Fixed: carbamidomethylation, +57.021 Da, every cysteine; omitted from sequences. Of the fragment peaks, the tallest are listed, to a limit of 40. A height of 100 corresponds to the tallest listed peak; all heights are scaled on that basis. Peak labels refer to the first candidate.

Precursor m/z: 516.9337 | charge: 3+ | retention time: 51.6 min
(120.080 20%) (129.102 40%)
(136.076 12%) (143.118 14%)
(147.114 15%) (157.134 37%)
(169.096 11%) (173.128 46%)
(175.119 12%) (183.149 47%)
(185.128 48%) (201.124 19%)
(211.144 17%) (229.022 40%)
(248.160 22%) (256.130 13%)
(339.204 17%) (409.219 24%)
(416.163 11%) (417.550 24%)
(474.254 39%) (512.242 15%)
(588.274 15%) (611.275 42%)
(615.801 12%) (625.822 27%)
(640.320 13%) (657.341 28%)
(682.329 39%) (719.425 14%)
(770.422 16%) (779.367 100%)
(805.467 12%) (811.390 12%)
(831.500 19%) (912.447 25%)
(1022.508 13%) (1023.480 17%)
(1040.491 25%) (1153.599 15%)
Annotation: y1 +R at 175.119, y3 +SF at 409.219, y5 +SD at 611.275, y7 +PA at 779.367, b6 at 657.341, b7 +L at 770.422, int PAS at 256.130, immonium F at 120.080
First choice: KLPASCLPASDSFR - strong, 90%
Molecular formula: C67H109N19O21S | Monoisotopic mass: 1547.7766 Da | Precursor mass error: +1.7 ppm | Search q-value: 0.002 | Source protein: WD repeat-containing protein 7 (WDR7, Q9Y4E6) | Organism: Homo sapiens | Measured neutral mass: 1547.779 Da | Order not shown by the fragments: K1-C6, P8-A9, S10-D11, S12-F13

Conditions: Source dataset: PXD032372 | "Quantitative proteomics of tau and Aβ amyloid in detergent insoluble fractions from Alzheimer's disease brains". The sample comes from Homo sapiens. Sample details: material: frontal cortex; clinical group: Alzheimer's disease. Enzymatic digestion was performed using trypsin. Fragmentation: HCD; instrument: Orbitrap Eclipse.